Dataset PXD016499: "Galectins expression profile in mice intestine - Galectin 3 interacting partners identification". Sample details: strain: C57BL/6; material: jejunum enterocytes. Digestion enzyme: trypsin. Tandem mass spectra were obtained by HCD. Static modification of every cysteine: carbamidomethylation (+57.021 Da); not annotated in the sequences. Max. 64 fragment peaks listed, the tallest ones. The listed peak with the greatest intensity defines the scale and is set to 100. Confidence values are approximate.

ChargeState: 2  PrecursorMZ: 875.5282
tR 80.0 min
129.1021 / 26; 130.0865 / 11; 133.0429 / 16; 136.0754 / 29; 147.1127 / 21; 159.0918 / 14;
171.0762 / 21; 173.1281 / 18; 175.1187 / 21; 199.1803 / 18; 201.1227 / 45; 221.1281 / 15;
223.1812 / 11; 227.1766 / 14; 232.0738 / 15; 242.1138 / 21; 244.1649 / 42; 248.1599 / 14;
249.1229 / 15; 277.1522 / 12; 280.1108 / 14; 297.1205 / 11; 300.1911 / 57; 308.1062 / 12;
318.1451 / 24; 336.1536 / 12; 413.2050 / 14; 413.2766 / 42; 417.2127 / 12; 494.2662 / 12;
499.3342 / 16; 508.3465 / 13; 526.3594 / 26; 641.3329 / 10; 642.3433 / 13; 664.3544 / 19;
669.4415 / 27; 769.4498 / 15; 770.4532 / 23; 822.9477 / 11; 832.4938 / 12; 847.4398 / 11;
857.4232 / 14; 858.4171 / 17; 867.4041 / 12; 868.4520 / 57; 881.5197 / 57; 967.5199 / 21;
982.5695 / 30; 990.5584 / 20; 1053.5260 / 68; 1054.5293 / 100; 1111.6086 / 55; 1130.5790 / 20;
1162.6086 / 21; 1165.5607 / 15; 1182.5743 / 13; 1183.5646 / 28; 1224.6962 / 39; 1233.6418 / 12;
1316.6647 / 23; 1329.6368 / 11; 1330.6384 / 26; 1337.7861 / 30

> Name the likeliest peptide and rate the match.
TVVILIETPDGIPVKR, 0.99

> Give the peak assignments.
{"a2": 173.1281, "y1": 175.1187, "b2": 201.1227, "b3": 300.1911, "b4": 413.2766, "y4": 499.3342, "b5-18": 508.3465, "b5": 526.3594, "y6": 669.4415, "y8": 881.5197, "y9": 982.5695, "y10": 1111.6086, "y11": 1224.6962, "y12": 1337.7861}
Likely co-fragmented peptide: TFSVWYVPEVTGTHK (2+, m/z 875.94): y1 147.1127, b2 249.1229, b3 336.1536, y8 868.4520, y9 967.5199, y10 1130.5790, y11 1316.6647